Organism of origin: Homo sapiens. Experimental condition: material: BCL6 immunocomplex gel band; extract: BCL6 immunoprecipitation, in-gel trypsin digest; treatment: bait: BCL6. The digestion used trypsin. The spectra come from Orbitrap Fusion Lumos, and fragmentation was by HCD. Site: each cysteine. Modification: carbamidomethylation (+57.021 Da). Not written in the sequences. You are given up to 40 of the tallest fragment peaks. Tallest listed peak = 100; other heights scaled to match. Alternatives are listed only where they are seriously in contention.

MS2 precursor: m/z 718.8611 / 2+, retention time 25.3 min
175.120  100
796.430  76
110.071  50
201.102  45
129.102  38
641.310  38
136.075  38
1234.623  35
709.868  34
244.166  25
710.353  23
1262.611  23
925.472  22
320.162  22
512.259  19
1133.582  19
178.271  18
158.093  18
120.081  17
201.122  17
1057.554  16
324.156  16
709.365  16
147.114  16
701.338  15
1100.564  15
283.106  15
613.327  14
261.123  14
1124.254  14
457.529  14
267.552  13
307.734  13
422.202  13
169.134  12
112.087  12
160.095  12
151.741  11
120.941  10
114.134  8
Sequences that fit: no peptide assigned
Observed mass: 1435.708 Da